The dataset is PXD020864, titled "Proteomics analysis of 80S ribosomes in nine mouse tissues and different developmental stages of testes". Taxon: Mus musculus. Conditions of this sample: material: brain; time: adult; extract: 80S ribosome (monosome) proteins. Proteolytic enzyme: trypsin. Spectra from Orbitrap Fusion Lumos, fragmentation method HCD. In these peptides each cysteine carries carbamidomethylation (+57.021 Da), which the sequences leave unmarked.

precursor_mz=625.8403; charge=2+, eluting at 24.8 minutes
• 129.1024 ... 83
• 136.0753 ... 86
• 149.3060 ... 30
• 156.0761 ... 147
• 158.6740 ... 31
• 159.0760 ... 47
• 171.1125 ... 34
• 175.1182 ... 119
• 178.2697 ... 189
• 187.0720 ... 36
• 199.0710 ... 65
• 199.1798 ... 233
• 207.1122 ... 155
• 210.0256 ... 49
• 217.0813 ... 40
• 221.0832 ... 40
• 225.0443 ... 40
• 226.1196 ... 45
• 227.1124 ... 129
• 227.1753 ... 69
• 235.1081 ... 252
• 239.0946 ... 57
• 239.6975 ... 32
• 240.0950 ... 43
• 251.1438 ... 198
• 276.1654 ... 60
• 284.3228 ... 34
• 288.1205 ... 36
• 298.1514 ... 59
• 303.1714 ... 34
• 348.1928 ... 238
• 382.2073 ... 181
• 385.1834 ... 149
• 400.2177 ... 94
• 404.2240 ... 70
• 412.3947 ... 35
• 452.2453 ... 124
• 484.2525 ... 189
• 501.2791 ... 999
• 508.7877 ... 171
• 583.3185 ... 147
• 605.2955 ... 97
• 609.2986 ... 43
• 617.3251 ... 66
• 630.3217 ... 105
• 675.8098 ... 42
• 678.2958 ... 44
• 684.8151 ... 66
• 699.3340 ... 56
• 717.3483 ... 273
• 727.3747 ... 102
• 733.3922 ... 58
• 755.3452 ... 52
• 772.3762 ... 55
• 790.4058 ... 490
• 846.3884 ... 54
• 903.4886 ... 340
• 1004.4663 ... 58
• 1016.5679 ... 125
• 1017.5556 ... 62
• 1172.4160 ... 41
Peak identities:
y1	175.1182
y2	276.1654
y5	605.2955
y6	733.3922
y7	790.4058
y8	903.4886
y8²⁺	452.2453
y9	1016.5679
y9²⁺	508.7877
b2	235.1081
b3	348.1928
a2	207.1122
prec-NH3²⁺	617.3251
Y immonium	136.0753
ID: AYLLGKEEATR (99%)
Modifications: none; Formula: C55H91N15O18; Monoisotopic mass: 1249.6667 Da; Mass error: -0.5 ppm; Cleavages seen: 7 of 10; Organism: Mus musculus; Measured neutral mass: 1249.666 Da
Probably mixed in: IISSHGCKVDNSSLTGESEPQTR (4+, m/z 626.30): b2 227.1753, y3 404.2240, y4 501.2791, y5 630.3217, y6 717.3483, b7 755.3452, y9 1004.4663